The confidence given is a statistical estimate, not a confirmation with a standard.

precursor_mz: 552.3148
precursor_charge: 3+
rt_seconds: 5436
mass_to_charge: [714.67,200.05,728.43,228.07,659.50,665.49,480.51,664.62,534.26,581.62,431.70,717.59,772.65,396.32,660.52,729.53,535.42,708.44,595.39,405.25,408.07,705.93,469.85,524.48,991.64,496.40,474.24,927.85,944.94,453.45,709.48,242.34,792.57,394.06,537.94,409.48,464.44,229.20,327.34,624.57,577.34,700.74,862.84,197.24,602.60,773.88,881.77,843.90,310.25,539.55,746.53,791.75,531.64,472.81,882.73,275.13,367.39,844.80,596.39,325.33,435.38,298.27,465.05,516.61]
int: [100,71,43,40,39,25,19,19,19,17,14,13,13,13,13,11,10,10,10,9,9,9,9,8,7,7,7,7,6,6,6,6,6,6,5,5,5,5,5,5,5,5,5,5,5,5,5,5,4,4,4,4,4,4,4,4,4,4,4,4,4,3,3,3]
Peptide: [Carbamidomethyl]-GLVDKFPLFTAVYK
Reliability: 65%
Alternatives: something else, 35%
Measured neutral mass: 1653.923 Da
Annotation: a2 (200.05), b2 (228.07), y2 (310.25), b3 (327.34), b7^2 (408.07), y3 (409.48), b8^2 (464.44), y8^2 (469.85), y4 (480.51), b9^2 (537.94), y5 (581.62), b12-18^2 (664.62), y12^2 (714.67), b6 (717.59), y6 (728.43), y6+i (729.53), b8 (927.85)

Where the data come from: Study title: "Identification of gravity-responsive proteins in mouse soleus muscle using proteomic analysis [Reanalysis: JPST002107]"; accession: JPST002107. Organism(s): Mus musculus. Conditions of this sample: strain: C57BL/6J; material: soleus muscle; treatment: spaceflight. The enzyme used for digestion was trypsin. Instrument: LTQ Orbitrap Elite. MS2 resolution: low (0.5 m/z tolerance).